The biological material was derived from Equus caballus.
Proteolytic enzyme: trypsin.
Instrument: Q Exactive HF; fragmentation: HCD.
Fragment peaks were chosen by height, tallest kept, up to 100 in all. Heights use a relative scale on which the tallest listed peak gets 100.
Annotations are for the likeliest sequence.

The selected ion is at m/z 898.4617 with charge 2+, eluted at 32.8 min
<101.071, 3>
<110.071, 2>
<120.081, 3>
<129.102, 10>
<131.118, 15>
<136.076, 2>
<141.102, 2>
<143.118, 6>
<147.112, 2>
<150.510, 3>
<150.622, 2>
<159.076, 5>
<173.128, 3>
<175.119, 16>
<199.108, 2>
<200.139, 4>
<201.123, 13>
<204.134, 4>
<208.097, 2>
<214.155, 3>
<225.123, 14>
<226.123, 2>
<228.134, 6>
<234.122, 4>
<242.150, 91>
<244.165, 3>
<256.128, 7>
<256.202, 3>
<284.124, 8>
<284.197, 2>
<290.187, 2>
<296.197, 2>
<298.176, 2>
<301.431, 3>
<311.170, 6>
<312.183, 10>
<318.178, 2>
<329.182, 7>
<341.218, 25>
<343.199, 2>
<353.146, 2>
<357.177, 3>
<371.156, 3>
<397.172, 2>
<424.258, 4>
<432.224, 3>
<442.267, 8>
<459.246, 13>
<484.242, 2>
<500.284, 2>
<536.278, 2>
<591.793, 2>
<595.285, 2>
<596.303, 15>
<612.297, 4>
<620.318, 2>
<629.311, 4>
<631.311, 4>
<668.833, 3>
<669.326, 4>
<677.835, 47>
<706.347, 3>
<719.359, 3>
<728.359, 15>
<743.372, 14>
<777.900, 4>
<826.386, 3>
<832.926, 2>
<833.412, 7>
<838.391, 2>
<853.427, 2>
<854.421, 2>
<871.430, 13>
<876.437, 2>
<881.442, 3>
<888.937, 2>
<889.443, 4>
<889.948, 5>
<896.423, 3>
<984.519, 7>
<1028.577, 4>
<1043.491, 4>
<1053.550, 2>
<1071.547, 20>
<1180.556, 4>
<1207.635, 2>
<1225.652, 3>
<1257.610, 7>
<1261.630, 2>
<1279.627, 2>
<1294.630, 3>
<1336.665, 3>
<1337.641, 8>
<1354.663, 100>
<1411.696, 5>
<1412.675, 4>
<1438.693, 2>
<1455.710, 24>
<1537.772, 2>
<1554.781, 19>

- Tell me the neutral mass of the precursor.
  Mass (neutral) 1794.909 Da, computed as (m/z − 1.00728) × 2.

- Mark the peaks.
  175.119 → y1
459.246 → y3
596.303 → y4
743.372 → y5
871.430 → y6
984.519 → y7
1071.547 → y8
536.278 → y8^2
1257.610 → y9
629.311 → y9^2
1354.663 → y10
677.835 → y10^2
1455.710 → y11
728.359 → y11^2
1554.781 → y12
777.900 → y12^2
242.150 → b2
341.218 → b3
442.267 → b4
1053.550 → b9
1336.665 → y10-H2O
1337.641 → y10-NH3
668.833 → y10-H2O^2
669.326 → y10-NH3^2
1438.693 → y11-NH3
719.359 → y11-H2O^2
833.412 → y13-NH3^2
225.123 → b2-NH3
424.258 → b4-H2O
214.155 → a2
889.948 → prec-NH3^2
173.128 → VT-CO internal
199.108 → TP internal
200.139 → QV-CO internal
201.123 → VT internal
228.134 → QV internal
256.128 → PE[+57.0215]-CO internal
284.124 → PE[+57.0215] internal
298.176 → VTP internal
311.170 → QVT-H2O internal
329.182 → QVT internal
353.146 → PE[+57.0215]S-H2O internal
371.156 → PE[+57.0215]S internal
484.242 → VTPE[+57.0215] internal
612.297 → PE[+57.0215]SLQ internal
101.071 → Q immonium
110.071 → H immonium
120.081 → F immonium

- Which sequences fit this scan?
  IQVTPE[+57.0215]SLQFHFHR
Confidence in the match: 90%